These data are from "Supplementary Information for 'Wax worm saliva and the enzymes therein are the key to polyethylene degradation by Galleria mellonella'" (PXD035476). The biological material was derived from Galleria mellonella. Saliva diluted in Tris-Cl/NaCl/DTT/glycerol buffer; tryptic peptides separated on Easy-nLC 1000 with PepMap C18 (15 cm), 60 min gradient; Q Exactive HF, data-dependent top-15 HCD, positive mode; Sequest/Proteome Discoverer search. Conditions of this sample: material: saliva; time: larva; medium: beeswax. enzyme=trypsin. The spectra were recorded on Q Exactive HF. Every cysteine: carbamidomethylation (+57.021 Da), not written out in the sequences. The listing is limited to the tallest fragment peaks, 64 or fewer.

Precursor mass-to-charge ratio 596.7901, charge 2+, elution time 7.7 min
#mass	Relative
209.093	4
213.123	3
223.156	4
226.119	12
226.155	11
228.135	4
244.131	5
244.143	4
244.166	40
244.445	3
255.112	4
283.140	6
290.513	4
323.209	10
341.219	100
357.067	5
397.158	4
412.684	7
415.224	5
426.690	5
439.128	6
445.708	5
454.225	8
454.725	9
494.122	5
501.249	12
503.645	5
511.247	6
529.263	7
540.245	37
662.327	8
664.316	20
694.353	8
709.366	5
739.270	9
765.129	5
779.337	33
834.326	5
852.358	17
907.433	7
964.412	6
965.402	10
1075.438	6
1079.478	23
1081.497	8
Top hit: IGDKDYCPPK
Est. probability: 0.99
Other contenders: none
Backbone bonds with an ion: 7 of 9
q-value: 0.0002
Source protein: Protein yellow-like isoform X1 (LOC113512533, A0A6J1WEQ1)
Position in protein: 173-182
Peaks accounted for: 341.22 is y3 | 244.17 is y2 | 540.25 is y9++ | 779.34 is y6 | 1079.48 is y9 | 664.32 is y5 | 852.36 is b7 | 501.25 is y4 | 226.16 is y2-H2O | 323.21 is y3-H2O | 454.23 is y7++ | 529.26 is b5 | 907.43 is y7 | 439.13 is internal DYC | 511.25 is b5-H2O | 244.13 is internal DK | 445.71 is y7-NH3++ | 426.69 is b7++